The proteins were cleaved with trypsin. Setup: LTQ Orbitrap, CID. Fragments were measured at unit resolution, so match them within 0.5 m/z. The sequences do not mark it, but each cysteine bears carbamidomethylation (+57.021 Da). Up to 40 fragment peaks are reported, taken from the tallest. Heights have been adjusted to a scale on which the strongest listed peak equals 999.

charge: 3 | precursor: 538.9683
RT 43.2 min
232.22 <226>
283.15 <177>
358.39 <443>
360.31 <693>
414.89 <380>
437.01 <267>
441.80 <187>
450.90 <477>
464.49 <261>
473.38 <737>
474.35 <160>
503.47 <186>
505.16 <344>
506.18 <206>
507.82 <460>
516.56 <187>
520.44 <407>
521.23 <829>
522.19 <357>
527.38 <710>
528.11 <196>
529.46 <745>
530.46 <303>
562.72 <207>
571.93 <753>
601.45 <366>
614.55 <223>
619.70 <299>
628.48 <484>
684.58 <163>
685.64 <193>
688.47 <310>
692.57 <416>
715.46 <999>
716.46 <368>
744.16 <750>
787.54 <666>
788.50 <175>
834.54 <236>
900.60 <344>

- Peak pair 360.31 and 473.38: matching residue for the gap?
  The residue matching the gap of 113.07 is leucine or isoleucine (L/I), residue mass 113.08.

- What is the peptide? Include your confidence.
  {"VKETTEVINQLQGR": "90%"}

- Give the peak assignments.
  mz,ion
232.22,y2
360.31,y3
473.38,y4
601.45,y5
715.46,y6
358.39,y6^2
414.89,y7^2
464.49,y8^2
688.47,b6
787.54,b7
900.60,b8
450.90,b8^2
507.82,b9^2
571.93,b10^2
628.48,b11^2
692.57,b12^2
685.64,y12-H2O^2
441.80,b8-H2O^2
619.70,b11-H2O^2
474.35,y4+i
716.46,y6+i
788.50,b7+i